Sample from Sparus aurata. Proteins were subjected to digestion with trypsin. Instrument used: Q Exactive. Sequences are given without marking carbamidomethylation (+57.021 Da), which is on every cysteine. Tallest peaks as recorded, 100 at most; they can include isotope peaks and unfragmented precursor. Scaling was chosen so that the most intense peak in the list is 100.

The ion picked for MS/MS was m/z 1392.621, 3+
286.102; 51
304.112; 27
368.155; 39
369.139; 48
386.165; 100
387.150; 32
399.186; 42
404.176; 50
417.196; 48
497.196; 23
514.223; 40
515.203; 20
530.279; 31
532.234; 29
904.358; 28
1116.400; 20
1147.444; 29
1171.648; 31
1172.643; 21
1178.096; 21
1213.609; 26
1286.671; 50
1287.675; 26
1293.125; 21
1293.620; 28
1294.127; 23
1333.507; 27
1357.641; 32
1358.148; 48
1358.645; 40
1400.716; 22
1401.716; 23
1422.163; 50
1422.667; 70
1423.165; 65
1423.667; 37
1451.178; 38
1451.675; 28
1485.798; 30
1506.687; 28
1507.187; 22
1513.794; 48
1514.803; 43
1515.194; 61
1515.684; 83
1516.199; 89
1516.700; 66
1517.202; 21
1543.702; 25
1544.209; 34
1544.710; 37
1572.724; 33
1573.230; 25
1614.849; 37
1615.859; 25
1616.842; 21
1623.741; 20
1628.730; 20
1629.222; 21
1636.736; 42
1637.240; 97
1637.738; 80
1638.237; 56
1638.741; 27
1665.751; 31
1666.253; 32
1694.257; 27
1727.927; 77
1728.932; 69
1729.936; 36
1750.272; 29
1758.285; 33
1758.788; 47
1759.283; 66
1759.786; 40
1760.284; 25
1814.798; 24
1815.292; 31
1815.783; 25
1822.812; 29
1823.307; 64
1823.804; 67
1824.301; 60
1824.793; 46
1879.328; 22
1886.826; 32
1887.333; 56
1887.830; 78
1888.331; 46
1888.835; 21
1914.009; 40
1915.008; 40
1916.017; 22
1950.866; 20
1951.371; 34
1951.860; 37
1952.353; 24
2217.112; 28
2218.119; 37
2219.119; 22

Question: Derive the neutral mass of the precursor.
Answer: 4174.841 Da, which is the difference m/z − 1.00728 multiplied by 3.

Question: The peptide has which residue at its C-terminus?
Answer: The residue is glutamine (Q).

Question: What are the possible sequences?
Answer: {"DSTLIMQLLRDNLTLWTSDHACEEGEGGEGGEEQQEQ": "99%"}

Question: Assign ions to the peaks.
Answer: 286.102 (b3-H2O); 304.112 (b3); 386.165 (y3-H2O); 387.150 (y3-NH3); 399.186 (b4-H2O); 404.176 (y3); 417.196 (b4); 514.223 (y4-H2O); 515.203 (y4-NH3); 530.279 (b5); 532.234 (y4); 904.358 (y8); 1147.444 (y11); 1171.648 (b10); 1172.643 (b10 13C); 1286.671 (b11); 1287.675 (b11 13C); 1293.125 (b22^2); 1293.620 (b22^2 13C); 1294.127 (b22^2 13C2); 1333.507 (y13); 1357.641 (b23^2); 1358.148 (b23^2 13C); 1358.645 (b23^2 13C2); 1400.716 (b12); 1401.716 (b12 13C); 1422.163 (b24^2); 1422.667 (b24^2 13C); 1423.165 (b24^2 13C2); 1423.667 (b24^2 13C3); 1485.798 (a13); 1506.687 (b26-NH3^2); 1507.187 (b26-NH3^2 13C); 1513.794 (b13); 1514.803 (b13 13C); 1515.194 (b26^2); 1515.684 (b26^2 13C); 1516.199 (b26^2 13C2); 1516.700 (b26^2 13C3); 1543.702 (b27^2); 1544.209 (b27^2 13C); 1544.710 (b27^2 13C2); 1614.849 (b14); 1615.859 (b14 13C); 1636.736 (b29^2); 1637.240 (b29^2 13C); 1637.738 (b29^2 13C2); 1638.237 (b29^2 13C3); 1727.927 (b15); 1728.932 (b15 13C); 1729.936 (b15 13C2); 1758.285 (b32^2); 1758.788 (b32^2 13C); 1759.283 (b32^2 13C2); 1759.786 (b32^2 13C3); 1822.812 (b33^2); 1823.307 (b33^2 13C); 1823.804 (b33^2 13C2); 1824.301 (b33^2 13C3); 1886.826 (b34^2); 1887.333 (b34^2 13C); 1887.830 (b34^2 13C2); 1888.331 (b34^2 13C3); 1914.009 (b16); 1915.008 (b16 13C); 1916.017 (b16 13C2); 1950.866 (b35^2); 1951.371 (b35^2 13C); 1951.860 (b35^2 13C2); 1952.353 (b35^2 13C3); 2217.112 (b19); 2218.119 (b19 13C); 2219.119 (b19 13C2)

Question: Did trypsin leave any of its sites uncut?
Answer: The chain stayed uncut after R10, which makes 1.